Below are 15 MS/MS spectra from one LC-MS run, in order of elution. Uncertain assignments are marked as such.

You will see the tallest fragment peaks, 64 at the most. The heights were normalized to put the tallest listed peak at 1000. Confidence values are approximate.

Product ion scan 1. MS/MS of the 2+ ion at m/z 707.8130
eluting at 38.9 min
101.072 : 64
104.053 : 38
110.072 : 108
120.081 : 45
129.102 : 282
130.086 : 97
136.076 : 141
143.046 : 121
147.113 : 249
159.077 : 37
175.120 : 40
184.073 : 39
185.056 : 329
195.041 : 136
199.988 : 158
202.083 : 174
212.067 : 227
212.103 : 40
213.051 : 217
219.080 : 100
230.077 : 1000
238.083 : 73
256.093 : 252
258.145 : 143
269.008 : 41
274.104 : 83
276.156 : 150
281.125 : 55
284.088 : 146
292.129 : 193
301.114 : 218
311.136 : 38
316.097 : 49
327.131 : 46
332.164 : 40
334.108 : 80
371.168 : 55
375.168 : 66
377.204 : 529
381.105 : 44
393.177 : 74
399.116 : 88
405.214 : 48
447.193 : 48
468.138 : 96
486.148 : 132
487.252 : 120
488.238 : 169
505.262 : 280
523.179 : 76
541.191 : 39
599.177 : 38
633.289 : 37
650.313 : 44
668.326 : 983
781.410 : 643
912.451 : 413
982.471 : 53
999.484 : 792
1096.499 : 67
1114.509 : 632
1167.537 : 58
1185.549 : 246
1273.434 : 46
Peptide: NN(+0.98)ADSMIYQTEK
Est. probability: 0.70
Also possible: N(+0.98)NADSMIYQTEK, probability 0.30
Fragment ions (best match): y1 (147.113) | y2 (276.156) | y3 (377.204) | y4 (505.262) | y5 (668.326) | y6 (781.410) | y7 (912.451) | y8 (999.484) | y9 (1114.509) | y10 (1185.549) | b2 (230.077) | b3 (301.114) | y1-H2O (129.102) | y1-NH3 (130.086) | y2-H2O (258.145) | y4-H2O (487.252) | y4-NH3 (488.238) | y5-H2O (650.313) | y9-H2O (1096.499) | y10-H2O (1167.537) | b2-H2O (212.067) | b2-NH3 (213.051) | b3-NH3 (284.088) | b4-NH3 (399.116) | b5-NH3 (486.148) | a2 (202.083) | int. SM (219.080) | int. ADS-H2O (256.093) | int. ADS (274.104) | int. YQ (292.129) | int. DSM-H2O (316.097) | int. SMI (332.164) | int. DSM (334.108) | int. YQT-H2O (375.168) | int. YQT (393.177) | int. IYQ (405.214) | int. DSMI (447.193) | Q immonium (101.072) | M immonium (104.053) | Y immonium (136.076)

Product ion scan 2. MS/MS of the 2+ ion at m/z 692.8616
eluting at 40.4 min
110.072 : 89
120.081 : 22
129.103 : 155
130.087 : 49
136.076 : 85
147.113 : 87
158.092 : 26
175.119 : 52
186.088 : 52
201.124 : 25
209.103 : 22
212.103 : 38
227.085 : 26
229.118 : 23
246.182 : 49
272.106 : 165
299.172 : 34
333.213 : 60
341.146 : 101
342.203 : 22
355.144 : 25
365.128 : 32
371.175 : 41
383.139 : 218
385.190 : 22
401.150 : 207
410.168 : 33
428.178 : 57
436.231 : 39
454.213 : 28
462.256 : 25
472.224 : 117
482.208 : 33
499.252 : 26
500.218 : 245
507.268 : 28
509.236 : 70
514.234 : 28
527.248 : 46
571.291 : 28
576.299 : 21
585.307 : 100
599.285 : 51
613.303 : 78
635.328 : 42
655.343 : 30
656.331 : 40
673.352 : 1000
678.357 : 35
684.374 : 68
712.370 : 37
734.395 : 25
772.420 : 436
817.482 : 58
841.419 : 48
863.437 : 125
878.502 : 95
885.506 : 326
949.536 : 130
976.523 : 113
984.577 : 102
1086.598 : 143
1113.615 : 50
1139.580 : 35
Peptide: C(+39.99)KEVIVPNESVK
Est. probability: 0.75
Fragment ions: y1 (147.113) | y2 (246.182) | y3 (333.213) | y4 (462.256) | y5 (576.299) | y6 (673.352) | y7 (772.420) | y8 (885.506) | y9 (984.577) | y10 (1113.615) | b2 (272.106) | b3 (401.150) | b4 (500.218) | b5 (613.303) | b6 (712.370) | y1-H2O (129.103) | y1-NH3 (130.087) | y6-H2O (655.343) | y6-NH3 (656.331) | b3-H2O (383.139) | b4-H2O (482.208) | a4 (472.224) | a5 (585.307) | a6 (684.374) | int. EV-CO (201.124) | int. PN (212.103) | int. EV (229.118) | int. PNE (341.146) | int. EVI (342.203) | int. PNES (428.178) | int. PNESV (527.248)

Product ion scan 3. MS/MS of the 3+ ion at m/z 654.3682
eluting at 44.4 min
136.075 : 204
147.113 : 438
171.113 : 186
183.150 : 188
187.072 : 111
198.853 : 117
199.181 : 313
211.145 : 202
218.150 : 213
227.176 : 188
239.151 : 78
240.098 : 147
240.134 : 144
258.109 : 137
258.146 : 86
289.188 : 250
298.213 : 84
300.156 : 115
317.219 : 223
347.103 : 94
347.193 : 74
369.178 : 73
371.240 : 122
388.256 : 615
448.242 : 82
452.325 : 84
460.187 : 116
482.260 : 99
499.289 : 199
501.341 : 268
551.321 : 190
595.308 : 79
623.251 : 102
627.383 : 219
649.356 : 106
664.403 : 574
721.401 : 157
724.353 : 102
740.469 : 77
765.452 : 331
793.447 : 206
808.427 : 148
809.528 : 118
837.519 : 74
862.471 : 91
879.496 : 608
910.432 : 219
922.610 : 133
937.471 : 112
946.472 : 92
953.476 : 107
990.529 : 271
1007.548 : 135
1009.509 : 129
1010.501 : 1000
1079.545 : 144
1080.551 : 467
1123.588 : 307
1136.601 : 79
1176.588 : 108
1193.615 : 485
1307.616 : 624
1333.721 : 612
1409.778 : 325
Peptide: KQEIKPLIGC(+57.02)ELYVAAK with an M+1 precursor
Est. probability: 0.99
Fragment ions: y1 (147.113) | y2 (218.150) | y3 (289.188) | y4 (388.256) | y5 (551.321) | y6 (664.403) | y7 (793.447) | y8 (953.476) | y9 (1010.501) | y10 (1123.588) | y12 (1333.721) | b4 (499.289) | b5 (627.383) | b7 (837.519) | b12 (1409.778) | b2-H2O (239.151) | b2-NH3 (240.134) | b3-NH3 (369.178) | b4-NH3 (482.260) | a7 (809.528) | int. IG (171.113) | int. PL-CO (183.150) | int. LI-CO (199.181) | int. PL (211.145) | int. LI (227.176) | int. QE-H2O (240.098) | int. QE (258.109) | int. GC(+57.02)E (347.103) | int. IKPL (452.325) | int. IGC(+57.02)E (460.187) | Y immonium (136.075)

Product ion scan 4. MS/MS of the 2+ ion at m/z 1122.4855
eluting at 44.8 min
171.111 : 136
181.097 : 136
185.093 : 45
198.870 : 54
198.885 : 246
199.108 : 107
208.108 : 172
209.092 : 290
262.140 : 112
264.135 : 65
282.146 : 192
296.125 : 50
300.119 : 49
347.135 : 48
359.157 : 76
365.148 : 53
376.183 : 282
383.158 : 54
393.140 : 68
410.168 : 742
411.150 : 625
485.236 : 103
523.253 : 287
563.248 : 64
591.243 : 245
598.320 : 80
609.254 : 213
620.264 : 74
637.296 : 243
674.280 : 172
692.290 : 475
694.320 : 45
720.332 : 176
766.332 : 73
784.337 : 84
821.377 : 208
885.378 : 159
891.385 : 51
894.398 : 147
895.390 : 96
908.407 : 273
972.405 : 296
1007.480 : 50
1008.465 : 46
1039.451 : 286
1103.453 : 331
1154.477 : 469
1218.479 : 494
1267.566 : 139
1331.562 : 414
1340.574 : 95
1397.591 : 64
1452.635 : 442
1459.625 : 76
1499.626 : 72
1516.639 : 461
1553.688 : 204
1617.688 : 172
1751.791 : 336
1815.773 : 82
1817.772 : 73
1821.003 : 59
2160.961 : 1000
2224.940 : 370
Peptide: QPSDPTTGQIDMSTM(+15.99)NFNDK with an M+1 precursor
Est. probability: 0.99
Fragment ions: y2 (262.140) | y3 (376.183) | y4 (523.253) | y5 (637.296) | y7 (885.378) | y8 (972.405) | y9 (1103.453) | y10 (1218.479) | y11 (1331.562) | y13 (1516.639) | y14 (1617.688) | y16 (1815.773) | y16++ (908.407) | b8 (784.337) | b14 (1459.625) | y3-NH3 (359.157) | y5-NH3 (620.264) | y6-CH4SO (720.332) | y7-CH4SO (821.377) | y9-CH4SO (1039.451) | y10-CH4SO (1154.477) | y11-CH4SO (1267.566) | y13-CH4SO (1452.635) | y13-NH3 (1499.626) | y14-CH4SO (1553.688) | y16-CH4SO (1751.791) | b2-H2O (208.108) | b2-NH3 (209.092) | b3-NH3 (296.125) | b4-H2O (410.168) | b4-NH3 (411.150) | b6-NH3 (609.254) | b8-H2O (766.332) | b9-H2O (894.398) | b9-NH3 (895.390) | b10-H2O (1007.480) | b10-NH3 (1008.465) | b13-H2O (1340.574) | int. PT-CO (171.111) | int. PT-H2O (181.097) | int. PS (185.093) | int. PT (199.108) | int. PSD (300.119) | int. PTTGQ (485.236) | int. PTTGQI (598.320)

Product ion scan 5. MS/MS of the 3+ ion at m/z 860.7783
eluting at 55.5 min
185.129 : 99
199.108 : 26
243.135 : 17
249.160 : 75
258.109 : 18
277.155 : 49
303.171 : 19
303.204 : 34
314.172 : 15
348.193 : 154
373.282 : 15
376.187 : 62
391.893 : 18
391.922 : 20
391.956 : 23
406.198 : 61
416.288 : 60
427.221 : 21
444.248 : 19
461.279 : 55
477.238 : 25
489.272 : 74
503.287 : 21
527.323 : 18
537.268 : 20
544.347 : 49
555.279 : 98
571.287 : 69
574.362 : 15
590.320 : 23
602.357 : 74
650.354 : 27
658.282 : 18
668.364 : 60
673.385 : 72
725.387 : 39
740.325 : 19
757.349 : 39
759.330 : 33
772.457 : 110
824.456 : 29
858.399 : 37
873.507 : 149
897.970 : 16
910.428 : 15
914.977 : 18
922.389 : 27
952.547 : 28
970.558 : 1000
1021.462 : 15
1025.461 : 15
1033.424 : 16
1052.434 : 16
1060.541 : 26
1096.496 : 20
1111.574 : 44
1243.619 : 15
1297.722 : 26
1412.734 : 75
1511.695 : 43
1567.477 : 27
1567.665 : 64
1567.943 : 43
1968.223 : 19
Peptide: AIYLEYTGEKN(+0.98)GGNVPTVEQIGVK
Est. probability: 0.95
Fragment ions: y3 (303.204) | y4 (416.288) | y5 (544.347) | y6 (673.385) | y7 (772.457) | y8 (873.507) | y9 (970.558) | y13 (1297.722) | y14 (1412.734) | y20++ (1060.541) | b2 (185.129) | b3 (348.193) | b4 (461.279) | b5 (590.320) | b14 (1511.695) | y5-NH3 (527.323) | y9-H2O (952.547) | int. PT (199.108) | int. LE (243.135) | int. IY-CO (249.160) | int. EQ (258.109) | int. IY (277.155) | int. YLE (406.198) | int. PTVE (427.221) | int. PTVEQ (555.279) | int. PTVEQI (668.364)

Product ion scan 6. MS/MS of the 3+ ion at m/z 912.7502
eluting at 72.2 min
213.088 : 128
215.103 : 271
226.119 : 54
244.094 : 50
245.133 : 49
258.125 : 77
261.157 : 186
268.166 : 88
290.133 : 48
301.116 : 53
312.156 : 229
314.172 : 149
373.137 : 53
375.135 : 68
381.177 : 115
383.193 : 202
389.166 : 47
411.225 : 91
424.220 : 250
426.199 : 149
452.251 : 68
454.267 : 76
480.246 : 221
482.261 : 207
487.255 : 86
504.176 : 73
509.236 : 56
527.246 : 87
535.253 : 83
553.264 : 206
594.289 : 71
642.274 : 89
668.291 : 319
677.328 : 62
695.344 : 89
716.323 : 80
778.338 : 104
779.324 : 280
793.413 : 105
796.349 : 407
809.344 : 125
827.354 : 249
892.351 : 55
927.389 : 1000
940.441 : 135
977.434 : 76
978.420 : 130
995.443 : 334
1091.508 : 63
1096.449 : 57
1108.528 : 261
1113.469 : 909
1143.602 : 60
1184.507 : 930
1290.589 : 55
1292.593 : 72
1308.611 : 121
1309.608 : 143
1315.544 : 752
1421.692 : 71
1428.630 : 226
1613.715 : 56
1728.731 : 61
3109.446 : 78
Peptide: VDVPAPDVNTN(+0.98)GQIMAWMQDEYNK
Est. probability: 0.95
Fragment ions: y2 (261.157) | y3 (424.220) | y4 (553.264) | y5 (668.291) | y6 (796.349) | y7 (927.389) | y8 (1113.469) | y9 (1184.507) | y10 (1315.544) | y11 (1428.630) | y13 (1613.715) | y14 (1728.731) | b2 (215.103) | b3 (314.172) | b4 (411.225) | b5 (482.261) | b8 (793.413) | b13 (1308.611) | b14 (1421.692) | y4-H2O (535.253) | y6-H2O (778.338) | y6-NH3 (779.324) | y8-NH3 (1096.449) | b13-H2O (1290.589) | a5 (454.267) | int. PD (213.088) | int. QD (244.094) | int. IM (245.133) | int. AW (258.125) | int. VPA (268.166) | int. N(+0.98)GQ (301.116) | int. DVP (312.156) | int. QDE (373.137) | int. MQD (375.135) | int. PAPD (381.177) | int. DVPA (383.193) | int. MAW (389.166) | int. PDVN (426.199) | int. PAPDV (480.246) | int. MQDE (504.176) | int. PDVNT (527.246) | int. PAPDVN (594.289) | int. PDVNTN(+0.98) (642.274) | b13 isotope (1309.608)

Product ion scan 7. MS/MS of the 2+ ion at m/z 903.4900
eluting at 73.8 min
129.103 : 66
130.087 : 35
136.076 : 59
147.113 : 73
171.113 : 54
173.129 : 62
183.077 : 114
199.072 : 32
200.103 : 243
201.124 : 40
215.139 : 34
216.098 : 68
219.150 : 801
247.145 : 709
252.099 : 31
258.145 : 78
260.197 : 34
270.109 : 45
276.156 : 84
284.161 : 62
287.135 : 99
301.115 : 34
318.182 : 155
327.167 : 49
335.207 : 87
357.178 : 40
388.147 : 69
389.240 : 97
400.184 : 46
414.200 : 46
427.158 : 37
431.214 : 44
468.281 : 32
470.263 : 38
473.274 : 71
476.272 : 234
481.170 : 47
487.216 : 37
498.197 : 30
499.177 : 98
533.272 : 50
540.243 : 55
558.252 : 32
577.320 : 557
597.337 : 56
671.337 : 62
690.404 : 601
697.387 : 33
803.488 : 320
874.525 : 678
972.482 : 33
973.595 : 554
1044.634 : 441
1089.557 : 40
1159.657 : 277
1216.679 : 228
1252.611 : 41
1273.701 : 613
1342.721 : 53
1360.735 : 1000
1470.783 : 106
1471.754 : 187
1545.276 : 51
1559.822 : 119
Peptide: FVAQSGGN(+0.98)AVAIITSLEK
Est. probability: 0.99
Fragment ions: y1 (147.113) | y2 (276.156) | y3 (389.240) | y4 (476.272) | y5 (577.320) | y6 (690.404) | y7 (803.488) | y8 (874.525) | y9 (973.595) | y10 (1044.634) | y11 (1159.657) | y12 (1216.679) | y13 (1273.701) | y14 (1360.735) | y16 (1559.822) | b2 (247.145) | b3 (318.182) | b5 (533.272) | y1-H2O (129.103) | y1-NH3 (130.087) | y2-H2O (258.145) | y14-H2O (1342.721) | y15-H2O (1470.783) | y15-NH3 (1471.754) | a2 (219.150) | int. VA (171.113) | int. SL-CO (173.129) | int. AQ (200.103) | int. SL (201.124) | int. IT (215.139) | int. QS (216.098) | int. AQS (287.135) | int. GGN(+0.98)A (301.115) | int. N(+0.98)AVA (357.178) | int. TSLE (431.214)

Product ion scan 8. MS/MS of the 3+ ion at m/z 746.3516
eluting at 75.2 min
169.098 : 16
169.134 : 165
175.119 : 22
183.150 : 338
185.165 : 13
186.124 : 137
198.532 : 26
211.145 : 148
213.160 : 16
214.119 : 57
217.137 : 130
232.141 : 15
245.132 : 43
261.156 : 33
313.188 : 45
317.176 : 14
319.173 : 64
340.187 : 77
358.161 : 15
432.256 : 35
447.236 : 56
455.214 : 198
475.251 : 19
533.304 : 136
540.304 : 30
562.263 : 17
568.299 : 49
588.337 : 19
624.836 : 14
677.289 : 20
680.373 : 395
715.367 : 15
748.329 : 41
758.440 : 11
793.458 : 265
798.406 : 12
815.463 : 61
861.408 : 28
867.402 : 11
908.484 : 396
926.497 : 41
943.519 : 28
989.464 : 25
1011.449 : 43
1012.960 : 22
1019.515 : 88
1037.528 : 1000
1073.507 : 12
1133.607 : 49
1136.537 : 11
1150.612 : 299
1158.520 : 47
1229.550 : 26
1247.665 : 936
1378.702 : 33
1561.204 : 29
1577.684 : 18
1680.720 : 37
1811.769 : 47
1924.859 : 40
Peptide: no peptide assigned

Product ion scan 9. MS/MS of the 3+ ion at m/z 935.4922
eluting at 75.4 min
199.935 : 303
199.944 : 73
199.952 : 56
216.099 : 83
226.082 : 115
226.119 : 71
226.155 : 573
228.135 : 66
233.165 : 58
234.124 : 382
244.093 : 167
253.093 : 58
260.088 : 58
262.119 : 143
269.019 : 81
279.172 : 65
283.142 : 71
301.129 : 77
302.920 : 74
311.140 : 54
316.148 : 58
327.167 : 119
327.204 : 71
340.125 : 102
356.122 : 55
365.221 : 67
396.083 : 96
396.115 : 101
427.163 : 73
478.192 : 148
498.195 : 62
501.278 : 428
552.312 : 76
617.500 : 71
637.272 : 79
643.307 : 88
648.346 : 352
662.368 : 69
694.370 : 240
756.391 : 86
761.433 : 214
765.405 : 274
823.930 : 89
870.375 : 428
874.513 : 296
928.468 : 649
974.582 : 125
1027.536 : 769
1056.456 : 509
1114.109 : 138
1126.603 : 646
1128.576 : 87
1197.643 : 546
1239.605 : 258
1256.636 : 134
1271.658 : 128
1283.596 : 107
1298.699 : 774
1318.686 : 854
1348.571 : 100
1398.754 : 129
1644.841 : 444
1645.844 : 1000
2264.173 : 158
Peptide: NFTDVVSGLPKPQTPMTDLLFPAASR with an M+2 precursor
Est. probability: 0.85
Also possible: NFTDVVSGLPKPQ(+0.98)TPMTDLLFPAASR with an M+1 precursor, probability 0.05
Fragment ions (best match): y5 (501.278) | y6 (648.346) | y7 (761.433) | y8 (874.513) | y12 (1318.686) | y15 (1644.841) | b2 (262.119) | b4 (478.192) | a2 (234.124) | int. TDV (316.148) | int. PQT (327.167) | int. PKPQT (552.312) | y15 isotope (1645.844)

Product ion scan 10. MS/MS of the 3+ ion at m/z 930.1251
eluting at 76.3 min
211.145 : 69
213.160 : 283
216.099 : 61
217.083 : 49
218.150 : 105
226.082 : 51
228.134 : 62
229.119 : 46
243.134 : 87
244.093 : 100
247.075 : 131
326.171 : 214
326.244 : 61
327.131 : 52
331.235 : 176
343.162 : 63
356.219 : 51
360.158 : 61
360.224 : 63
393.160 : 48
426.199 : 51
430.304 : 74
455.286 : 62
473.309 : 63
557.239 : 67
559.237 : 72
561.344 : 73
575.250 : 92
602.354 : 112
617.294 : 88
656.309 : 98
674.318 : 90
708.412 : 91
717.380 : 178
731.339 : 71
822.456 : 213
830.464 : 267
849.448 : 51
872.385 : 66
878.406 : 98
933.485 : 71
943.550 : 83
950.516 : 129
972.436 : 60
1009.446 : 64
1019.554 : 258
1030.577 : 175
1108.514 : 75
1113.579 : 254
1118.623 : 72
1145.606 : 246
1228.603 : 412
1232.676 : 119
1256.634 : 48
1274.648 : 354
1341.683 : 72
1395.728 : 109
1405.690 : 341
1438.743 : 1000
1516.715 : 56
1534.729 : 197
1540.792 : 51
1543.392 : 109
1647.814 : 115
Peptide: MDINTVSEVNETP(+15.99)LDYQNFMVLAK with an M+1 precursor
Est. probability: 0.90
Fragment ions: y2 (218.150) | y3 (331.235) | y4 (430.304) | y5 (561.344) | y6 (708.412) | y7 (822.456) | y8 (950.516) | y9 (1113.579) | y10 (1228.603) | y11 (1341.683) | b2 (247.075) | b3 (360.158) | b5 (575.250) | b6 (674.318) | y8-NH3 (933.485) | b5-H2O (557.239) | b6-H2O (656.309) | b8-H2O (872.385) | b9-NH3 (972.436) | int. DIN (343.162) | int. NFM (393.160)

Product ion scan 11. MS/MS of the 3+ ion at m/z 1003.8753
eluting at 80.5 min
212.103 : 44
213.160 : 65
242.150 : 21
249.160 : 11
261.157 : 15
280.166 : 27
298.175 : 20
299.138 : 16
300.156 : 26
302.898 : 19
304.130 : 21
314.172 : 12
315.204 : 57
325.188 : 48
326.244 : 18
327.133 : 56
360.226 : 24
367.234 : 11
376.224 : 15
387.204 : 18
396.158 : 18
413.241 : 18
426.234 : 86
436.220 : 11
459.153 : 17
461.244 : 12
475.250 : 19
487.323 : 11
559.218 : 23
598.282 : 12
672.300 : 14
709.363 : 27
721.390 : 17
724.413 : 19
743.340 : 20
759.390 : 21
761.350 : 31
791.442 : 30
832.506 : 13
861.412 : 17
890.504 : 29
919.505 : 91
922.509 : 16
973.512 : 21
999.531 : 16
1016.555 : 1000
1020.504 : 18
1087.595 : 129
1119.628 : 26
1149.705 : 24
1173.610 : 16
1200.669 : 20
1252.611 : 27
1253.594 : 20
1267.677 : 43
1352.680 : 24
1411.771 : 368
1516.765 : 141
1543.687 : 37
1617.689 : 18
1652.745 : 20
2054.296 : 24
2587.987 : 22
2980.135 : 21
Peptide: ASYYYLVAQLPSLQPNLAPPLSTAQFR with an M+1 precursor
Est. probability: 0.90
Fragment ions: y6 (709.363) | y8 (919.505) | y9 (1016.555) | y10 (1087.595) | y11 (1200.669) | y13 (1411.771) | b6 (761.350) | y9-NH3 (999.531) | b3-H2O (304.130) | b6-H2O (743.340) | b11-NH3 (1252.611) | int. PN (212.103) | int. LV (213.160) | int. QL (242.150) | int. LPS-H2O (280.166) | int. LPS (298.175) | int. YY-CO (299.138) | int. PNL (325.188) | int. YY (327.133) | int. YLV (376.224) | int. QLPS (426.234)

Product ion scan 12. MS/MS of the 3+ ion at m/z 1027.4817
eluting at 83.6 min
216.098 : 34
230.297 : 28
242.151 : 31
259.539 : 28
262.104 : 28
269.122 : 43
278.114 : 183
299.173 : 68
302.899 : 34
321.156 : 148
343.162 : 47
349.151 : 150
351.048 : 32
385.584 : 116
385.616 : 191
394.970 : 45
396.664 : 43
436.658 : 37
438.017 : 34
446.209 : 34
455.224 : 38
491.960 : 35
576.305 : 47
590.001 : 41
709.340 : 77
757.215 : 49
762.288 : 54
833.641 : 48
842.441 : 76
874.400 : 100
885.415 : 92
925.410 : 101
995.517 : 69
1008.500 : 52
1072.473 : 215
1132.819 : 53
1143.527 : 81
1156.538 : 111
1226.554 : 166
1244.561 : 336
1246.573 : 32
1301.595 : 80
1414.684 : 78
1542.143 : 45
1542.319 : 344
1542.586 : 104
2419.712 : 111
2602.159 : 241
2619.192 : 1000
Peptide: IGSNTLANADGSMNLDFITAFSESC(+57.02)MLAK with an M+2 precursor
Est. probability: 0.55
Fragment ions: y6 (709.340) | y8 (925.410) | y9 (1072.473) | y10 (1143.527) | y11 (1244.561) | b9 (842.441) | y11-H2O (1226.554) | b5-H2O (455.224) | int. LAN (299.173) | int. NLD (343.162) | int. SMNL (446.209)

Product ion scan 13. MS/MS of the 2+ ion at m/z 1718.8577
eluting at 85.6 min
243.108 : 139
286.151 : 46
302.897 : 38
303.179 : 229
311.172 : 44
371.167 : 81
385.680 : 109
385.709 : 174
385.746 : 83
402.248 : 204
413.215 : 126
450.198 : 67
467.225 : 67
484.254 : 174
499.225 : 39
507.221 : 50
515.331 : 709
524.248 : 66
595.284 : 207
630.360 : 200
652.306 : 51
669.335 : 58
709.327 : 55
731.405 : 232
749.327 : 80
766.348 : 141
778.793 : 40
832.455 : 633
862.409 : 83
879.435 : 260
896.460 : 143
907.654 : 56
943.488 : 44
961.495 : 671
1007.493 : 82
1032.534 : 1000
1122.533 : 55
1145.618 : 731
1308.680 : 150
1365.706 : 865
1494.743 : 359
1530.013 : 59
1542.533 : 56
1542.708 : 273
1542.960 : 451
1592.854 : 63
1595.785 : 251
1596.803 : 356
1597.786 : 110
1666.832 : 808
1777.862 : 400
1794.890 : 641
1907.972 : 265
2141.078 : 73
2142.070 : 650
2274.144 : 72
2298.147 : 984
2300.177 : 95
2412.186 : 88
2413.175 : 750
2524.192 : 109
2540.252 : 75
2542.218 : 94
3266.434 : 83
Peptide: GLNQAGQNIQN(+0.98)GVSFIQATEGYLAETTDIVQR
Est. probability: 0.90
Fragment ions: y2 (303.179) | y3 (402.248) | y4 (515.331) | y5 (630.360) | y6 (731.405) | y7 (832.455) | y8 (961.495) | y9 (1032.534) | y10 (1145.618) | y11 (1308.680) | y12 (1365.706) | y13 (1494.743) | y14 (1595.785) | y15 (1666.832) | y16 (1794.890) | y17 (1907.972) | y19 (2142.070) | y21 (2298.147) | y22 (2413.175) | b4 (413.215) | b5 (484.254) | b7 (669.335) | b9 (896.460) | y2-NH3 (286.151) | y8-H2O (943.488) | y16-NH3 (1777.862) | b5-NH3 (467.225) | b6-NH3 (524.248) | b7-NH3 (652.306) | b8-NH3 (766.348) | b9-NH3 (879.435) | b10-NH3 (1007.493) | int. NQ (243.108) | int. NQAG (371.167)

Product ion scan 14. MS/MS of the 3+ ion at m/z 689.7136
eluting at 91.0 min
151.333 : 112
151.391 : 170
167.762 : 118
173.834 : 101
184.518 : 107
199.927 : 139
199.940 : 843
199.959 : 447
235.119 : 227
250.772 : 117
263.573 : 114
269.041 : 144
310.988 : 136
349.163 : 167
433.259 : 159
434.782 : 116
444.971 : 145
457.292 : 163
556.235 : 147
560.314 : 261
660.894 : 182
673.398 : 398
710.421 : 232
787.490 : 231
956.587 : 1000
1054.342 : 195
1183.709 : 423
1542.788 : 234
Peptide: AAMFDIPHNIGLILQSLGR with an M+1 precursor
Est. probability: 0.90
Fragment ions: y5 (560.314) | y6 (673.398) | y9 (956.587) | y11 (1183.709) | y12++ (660.894) | int. PHN (349.163)

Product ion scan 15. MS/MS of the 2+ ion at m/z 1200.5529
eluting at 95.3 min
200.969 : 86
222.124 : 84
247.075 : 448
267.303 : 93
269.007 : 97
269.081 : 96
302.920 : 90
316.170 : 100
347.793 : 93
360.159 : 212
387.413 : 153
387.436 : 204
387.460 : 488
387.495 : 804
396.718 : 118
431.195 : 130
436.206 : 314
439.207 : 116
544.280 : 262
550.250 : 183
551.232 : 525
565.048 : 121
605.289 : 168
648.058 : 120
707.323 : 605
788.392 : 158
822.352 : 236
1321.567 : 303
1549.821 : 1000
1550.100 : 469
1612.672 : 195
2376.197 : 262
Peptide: DMLIAMLYQDAAELDGVN(+0.98)SSDK
Est. probability: 0.85
Fragment ions: y4 (436.206) | y5 (551.232) | y7 (707.323) | y8 (822.352) | y13 (1321.567) | b2 (247.075) | b3 (360.159) | b5 (544.280) | int. IAM (316.170)

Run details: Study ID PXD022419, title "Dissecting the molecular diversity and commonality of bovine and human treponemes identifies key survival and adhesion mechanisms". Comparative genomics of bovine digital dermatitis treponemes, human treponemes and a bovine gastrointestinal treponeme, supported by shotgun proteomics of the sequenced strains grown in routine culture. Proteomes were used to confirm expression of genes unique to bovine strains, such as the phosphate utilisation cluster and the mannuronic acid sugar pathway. Cell pellets lysed in SDS/DTT with heating and sonication, FASP digestion with trypsin, desalted; nanoLC on a 50 cm C18 column with a 90 min gradient; Q Exactive data-dependent top-10 HCD. Sample conditions: organism: Treponema phagedenis; material: cell pellet. Protease for the digest: trypsin. Spectra were acquired on Q Exactive.